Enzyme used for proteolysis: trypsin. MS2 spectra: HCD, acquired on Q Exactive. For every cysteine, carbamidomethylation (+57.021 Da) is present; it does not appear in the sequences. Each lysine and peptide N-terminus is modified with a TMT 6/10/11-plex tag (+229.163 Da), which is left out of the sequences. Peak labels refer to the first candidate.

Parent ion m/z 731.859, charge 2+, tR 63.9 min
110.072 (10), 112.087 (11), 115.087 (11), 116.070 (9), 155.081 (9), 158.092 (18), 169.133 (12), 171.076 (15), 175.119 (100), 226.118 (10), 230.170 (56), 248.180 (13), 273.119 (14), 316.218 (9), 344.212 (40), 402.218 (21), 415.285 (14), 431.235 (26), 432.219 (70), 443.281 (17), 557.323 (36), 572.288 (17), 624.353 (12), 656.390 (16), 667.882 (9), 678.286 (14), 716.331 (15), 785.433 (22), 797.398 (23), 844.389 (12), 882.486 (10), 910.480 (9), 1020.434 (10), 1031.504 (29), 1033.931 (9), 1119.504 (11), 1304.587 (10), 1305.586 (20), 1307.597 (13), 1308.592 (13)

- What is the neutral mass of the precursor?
  It is 1461.703 Da, since (m/z − 1.00728) × 2 gives that value.

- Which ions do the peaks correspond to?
  112.087  Imm-R-NH3
158.092  y1-NH3
175.119  y1
230.170  tag ion
273.119  y2-NH3
316.218  a1
344.212  b1
415.285  a2
432.219  y4
443.281  b2
557.323  b3
656.390  b4
678.286  y6
785.433  b5
1020.434  y9
1031.504  b7
1119.504  y10

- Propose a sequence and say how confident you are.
  NVNVEMDAADR
Conf.: firm
Also possible: none close

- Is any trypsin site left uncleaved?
  None present.

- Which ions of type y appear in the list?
  y1, y4, y6, y9 and y10.

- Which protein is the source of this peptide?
  GATOR2 complex protein WDR59 (Wdr59, Q8C0M0), residues 404 to 414.